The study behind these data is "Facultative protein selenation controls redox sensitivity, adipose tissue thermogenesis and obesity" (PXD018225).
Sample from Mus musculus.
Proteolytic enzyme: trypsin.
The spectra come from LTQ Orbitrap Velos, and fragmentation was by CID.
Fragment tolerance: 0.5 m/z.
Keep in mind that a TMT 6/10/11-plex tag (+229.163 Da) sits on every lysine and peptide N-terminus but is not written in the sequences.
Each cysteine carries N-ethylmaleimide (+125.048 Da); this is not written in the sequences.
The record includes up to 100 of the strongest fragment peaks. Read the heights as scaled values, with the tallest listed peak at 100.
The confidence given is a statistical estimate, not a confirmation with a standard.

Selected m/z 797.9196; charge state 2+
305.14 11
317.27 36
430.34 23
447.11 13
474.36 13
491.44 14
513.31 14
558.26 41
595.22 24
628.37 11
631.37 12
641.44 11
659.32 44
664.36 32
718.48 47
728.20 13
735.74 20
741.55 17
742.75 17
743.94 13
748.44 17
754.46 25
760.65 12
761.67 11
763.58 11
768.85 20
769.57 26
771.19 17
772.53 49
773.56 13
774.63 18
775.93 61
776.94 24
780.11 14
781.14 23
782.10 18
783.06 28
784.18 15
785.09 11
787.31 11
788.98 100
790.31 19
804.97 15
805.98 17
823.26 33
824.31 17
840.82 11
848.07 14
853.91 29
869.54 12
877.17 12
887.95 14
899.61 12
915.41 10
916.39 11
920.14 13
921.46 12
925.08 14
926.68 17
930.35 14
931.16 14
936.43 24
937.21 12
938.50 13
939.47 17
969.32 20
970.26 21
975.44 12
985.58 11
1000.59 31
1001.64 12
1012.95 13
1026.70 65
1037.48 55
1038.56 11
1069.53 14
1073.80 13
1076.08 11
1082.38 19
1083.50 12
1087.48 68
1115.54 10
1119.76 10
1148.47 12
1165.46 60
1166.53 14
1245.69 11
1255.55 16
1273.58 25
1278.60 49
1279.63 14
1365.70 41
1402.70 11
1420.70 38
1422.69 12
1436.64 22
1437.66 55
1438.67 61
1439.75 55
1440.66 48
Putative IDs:
1. SLQTICSWFR, probability 0.99
PTMs: only the fixed ones | Molecular formula: C70[13C]4H112N17[15N]O19S | Mass error: +4.4 ppm | Share of listed intensity explained: 39% | Backbone bonds with an ion: 9 of 9 | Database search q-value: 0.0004 | Protein match: Ufm1-specific protease 2 (Ufsp2, Q99K23) | Precursor neutral mass: 1593.825 Da
Peak labels:
305.14	y2-NH3
317.27	b1
430.34	b2
558.26	b3
595.22	y4
631.37	a4
641.44	b4-H2O
659.32	b4
754.46	b5-H2O
772.53	b5
773.56	b5 isotope
788.98	precursor-H2O^2+
823.26	y5
824.31	y5 isotope
936.43	y6
1000.59	b6
1001.64	b6 isotope
1037.48	y7
1038.56	y7 isotope
1069.53	b7-H2O
1087.48	b7
1165.46	y8
1166.53	y8 isotope
1255.55	b8-H2O
1273.58	b8
1278.60	y9
1279.63	y9 isotope
1402.70	b9-H2O
1420.70	b9